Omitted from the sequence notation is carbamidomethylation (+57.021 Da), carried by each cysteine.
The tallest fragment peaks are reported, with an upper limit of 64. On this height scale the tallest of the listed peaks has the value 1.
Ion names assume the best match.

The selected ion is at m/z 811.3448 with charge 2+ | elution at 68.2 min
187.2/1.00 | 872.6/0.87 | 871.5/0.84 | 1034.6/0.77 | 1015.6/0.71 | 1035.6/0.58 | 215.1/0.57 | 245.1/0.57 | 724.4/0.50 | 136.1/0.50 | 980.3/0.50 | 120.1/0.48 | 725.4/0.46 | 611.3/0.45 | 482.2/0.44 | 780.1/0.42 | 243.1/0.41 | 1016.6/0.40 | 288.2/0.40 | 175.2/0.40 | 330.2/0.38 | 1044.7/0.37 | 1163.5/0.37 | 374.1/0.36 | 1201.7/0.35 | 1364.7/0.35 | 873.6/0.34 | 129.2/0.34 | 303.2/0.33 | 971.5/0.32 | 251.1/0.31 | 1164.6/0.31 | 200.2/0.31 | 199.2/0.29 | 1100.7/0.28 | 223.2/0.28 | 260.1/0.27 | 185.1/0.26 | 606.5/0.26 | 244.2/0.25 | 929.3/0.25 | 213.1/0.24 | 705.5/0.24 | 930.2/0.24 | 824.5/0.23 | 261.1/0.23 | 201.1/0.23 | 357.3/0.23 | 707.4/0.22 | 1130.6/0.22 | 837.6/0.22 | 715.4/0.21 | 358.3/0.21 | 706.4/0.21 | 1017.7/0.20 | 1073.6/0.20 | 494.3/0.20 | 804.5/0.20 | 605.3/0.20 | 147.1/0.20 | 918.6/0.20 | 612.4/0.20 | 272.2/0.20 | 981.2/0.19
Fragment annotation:
m/z 175.2: y1 +R
m/z 482.2: y3 +CF
m/z 611.3: y4 +E
m/z 724.4: y5 +L
m/z 871.5: y6 +F
m/z 1034.6: y7 +Y
m/z 1163.5: y8 +E
m/z 215.1: b2 +DV
m/z 330.2: b3 +D
m/z 707.4: y5-NH3
m/z 187.2: a2
m/z 120.1: immonium F
m/z 136.1: immonium Y
m/z 612.4: y4+i
m/z 1035.6: y7+i
m/z 1164.6: y8+i
Match: DVDEEYFLECFR, 99%
PTMs: only the fixed ones; Formula: C72H100N16O25S; Precursor mass error: -1.0 ppm; From protein: EF-hand domain-containing protein (A0A913X8R3); Protein positions: 82-93; Protein's organism: Exaiptasia diaphana; Neutral mass: 1620.675 Da

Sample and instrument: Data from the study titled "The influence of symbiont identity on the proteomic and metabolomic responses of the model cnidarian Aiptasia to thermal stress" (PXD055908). The sample was prepared from Exaiptasia diaphana. The sample: material: host tissue fraction (symbionts removed). The protein sample was treated with trypsin for digestion. The instrument in this experiment was Orbitrap Fusion Lumos; ions were fragmented by HCD. Fragment tolerance: 0.5 m/z.